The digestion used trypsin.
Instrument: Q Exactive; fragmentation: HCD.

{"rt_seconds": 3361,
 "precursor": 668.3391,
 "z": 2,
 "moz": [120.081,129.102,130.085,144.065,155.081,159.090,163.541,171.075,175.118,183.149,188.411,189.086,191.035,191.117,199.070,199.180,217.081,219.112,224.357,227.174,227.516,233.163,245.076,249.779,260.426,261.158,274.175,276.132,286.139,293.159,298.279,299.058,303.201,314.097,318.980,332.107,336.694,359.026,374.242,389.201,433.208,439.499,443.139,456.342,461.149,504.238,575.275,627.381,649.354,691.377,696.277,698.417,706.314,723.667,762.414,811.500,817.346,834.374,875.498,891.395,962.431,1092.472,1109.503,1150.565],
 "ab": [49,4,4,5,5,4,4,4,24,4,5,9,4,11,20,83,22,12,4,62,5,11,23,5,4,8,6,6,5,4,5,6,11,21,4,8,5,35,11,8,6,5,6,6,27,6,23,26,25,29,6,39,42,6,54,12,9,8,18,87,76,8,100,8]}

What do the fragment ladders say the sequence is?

For precursor m/z 668.3391 and charge 2+: neutral mass 1334.664 Da.

With water plus a proton (19.018) as the starting point, the y ladder from the C-terminus reads:
y1 175.118: +156.100 = R
y 504.238: +329.120 = an unresolved gap
y 575.275: +71.037 = A
y 706.314: +131.039 = M
y 834.374: +128.060 = Q
y 891.395: +57.021 = G
y 962.431: +71.036 = A
y 1109.503: +147.072 = F
End of the y ladder to MH+: 226.17 = a mass that would fit L/I + L/I

Reading from the N-terminal end, the b series starts at a proton (1.007):
b2 227.174: +226.167 = a mass that would fit L/I + L/I
b3 374.242: +147.068 = F

That gives (226.167 Da)FAGQMA(329.120 Da)R; these steps do not settle the rest.

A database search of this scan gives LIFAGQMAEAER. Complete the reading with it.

The gap of 226.167 is LI, calculated 226.168.
The gap of 329.120 is EAE, calculated 329.122.
Its calculated mass is 1334.665 Da, and the precursor gives 1334.664.

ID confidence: confident, 99%
Matched peaks: 120.081 [immonium F]; 175.118 [y1]; 191.117 [internal-FA-CO]; 199.180 [a2]; 219.112 [internal-FA]; 227.174 [b2]; 233.163 [internal-IF-CO]; 261.158 [internal-IF]; 276.132 [internal-FAG]; 374.242 [b3]; 504.238 [y4]; 575.275 [y5]; 706.314 [y6]; 817.346 [y7-NH3]; 834.374 [y7]; 891.395 [y8]; 962.431 [y9]; 1092.472 [y10-NH3]; 1109.503 [y10]